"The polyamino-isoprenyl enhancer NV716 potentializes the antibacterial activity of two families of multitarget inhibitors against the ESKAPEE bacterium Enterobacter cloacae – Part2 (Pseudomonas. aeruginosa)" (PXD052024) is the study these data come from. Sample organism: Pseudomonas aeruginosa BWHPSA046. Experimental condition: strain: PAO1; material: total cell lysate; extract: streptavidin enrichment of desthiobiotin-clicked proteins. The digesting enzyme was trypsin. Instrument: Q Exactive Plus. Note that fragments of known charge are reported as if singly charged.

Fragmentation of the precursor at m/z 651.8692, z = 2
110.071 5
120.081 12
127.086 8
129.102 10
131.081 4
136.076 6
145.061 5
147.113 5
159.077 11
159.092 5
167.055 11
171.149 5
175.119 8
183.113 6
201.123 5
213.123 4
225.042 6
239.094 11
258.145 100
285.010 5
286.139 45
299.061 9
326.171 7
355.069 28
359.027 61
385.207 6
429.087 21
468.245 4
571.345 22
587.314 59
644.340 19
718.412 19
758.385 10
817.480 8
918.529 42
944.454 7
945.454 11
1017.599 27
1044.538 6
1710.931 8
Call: D[Carbamidomethyl]LVTVFPEVVK (60%) / [Carbamidomethyl]-DLVTVFPEVVK (15%) / anything else (25%)
Precursor neutral mass: 1301.724 Da
Peak identities for the first candidate: 120.081 Imm-F; 129.102 y1-H2O; 145.061 a1; 147.113 y1; 183.113 int(VT-H2O); 201.123 int(VT); 258.145 a2; 286.139 b2; 326.171 int(PEV); 385.207 b3; 468.245 b4-H2O; 571.345 y5; 718.412 y6; 817.480 y7; 918.529 y8; 1017.599 y9